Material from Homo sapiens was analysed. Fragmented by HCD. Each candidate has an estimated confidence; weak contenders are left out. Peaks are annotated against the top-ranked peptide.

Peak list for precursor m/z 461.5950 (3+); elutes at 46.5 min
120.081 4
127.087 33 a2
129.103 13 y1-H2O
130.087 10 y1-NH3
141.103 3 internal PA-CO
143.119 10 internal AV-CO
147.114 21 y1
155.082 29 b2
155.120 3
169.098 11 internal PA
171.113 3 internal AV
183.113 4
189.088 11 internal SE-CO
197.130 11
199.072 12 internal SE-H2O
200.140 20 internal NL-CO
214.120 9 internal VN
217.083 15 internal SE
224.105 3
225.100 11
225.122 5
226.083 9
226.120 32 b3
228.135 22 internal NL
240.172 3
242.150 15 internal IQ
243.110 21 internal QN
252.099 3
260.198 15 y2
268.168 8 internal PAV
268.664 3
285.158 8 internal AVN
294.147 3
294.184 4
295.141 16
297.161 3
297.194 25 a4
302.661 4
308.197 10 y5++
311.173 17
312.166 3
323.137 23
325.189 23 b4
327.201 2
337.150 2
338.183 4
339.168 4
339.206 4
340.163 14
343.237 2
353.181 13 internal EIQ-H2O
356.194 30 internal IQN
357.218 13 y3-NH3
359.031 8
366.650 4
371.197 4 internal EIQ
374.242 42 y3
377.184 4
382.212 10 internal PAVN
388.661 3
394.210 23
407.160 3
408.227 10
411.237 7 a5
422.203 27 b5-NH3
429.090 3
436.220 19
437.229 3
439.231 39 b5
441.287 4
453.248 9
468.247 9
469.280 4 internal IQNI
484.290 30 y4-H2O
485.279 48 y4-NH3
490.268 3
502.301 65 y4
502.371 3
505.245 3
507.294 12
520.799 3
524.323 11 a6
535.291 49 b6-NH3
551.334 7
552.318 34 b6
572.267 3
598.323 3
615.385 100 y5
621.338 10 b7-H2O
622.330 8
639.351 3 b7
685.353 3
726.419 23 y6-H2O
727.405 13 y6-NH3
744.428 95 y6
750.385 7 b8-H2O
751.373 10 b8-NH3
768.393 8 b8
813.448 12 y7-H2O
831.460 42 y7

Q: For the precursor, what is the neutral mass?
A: First m/z − 1.00728, then × 3: 1381.763 Da.

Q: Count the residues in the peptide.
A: A total of 13 residues.

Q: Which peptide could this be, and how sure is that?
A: GPAVNLSEIQNIK
Match confidence: 99%

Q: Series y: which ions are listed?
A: y1, y2, y3, y4, y5, y6 and y7.

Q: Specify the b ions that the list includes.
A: b2, b3, b4, b5, b6, b7 and b8.